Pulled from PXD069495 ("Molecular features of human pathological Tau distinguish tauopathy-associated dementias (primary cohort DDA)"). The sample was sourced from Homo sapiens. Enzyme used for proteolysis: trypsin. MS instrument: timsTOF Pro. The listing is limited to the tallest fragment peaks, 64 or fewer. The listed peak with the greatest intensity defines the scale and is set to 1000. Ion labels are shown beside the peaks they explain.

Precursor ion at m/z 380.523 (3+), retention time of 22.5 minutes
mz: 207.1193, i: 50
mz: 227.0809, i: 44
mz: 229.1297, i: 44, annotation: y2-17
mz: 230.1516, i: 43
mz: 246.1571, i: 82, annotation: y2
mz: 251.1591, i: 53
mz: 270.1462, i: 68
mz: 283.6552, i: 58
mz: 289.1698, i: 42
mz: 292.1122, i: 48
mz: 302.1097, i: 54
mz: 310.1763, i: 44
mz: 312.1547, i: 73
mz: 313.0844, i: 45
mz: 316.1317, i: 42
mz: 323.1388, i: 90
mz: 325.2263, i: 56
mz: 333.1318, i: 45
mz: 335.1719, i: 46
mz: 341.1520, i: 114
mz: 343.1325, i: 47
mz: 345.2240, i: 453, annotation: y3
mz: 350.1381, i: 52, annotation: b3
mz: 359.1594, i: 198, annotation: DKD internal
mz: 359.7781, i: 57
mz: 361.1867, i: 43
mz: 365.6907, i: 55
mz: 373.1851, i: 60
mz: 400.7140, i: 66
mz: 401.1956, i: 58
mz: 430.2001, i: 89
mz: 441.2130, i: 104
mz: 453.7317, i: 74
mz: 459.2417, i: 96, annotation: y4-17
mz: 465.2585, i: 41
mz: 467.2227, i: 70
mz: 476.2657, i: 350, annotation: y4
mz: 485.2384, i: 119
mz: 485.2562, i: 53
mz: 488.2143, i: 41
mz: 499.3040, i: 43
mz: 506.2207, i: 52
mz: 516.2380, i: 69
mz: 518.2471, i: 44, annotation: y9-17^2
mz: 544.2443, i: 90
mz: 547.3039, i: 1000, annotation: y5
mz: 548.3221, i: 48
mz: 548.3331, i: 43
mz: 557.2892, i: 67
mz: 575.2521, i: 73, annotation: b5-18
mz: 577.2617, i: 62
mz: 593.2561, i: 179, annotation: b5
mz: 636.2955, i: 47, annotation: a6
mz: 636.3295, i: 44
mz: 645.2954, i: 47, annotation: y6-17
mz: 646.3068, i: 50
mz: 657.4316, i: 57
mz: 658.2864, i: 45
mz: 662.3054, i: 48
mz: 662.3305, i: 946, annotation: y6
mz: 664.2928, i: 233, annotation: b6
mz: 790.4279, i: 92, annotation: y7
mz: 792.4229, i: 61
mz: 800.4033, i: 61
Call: SFDKDAMVAR [almost certain]
Formula: C48H78N14O16S; Explained intensity: 58%; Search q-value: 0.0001; Source protein: Transaldolase (TALDO1, P37837); Position in protein: 112-121; Observed mass: 1138.547 Da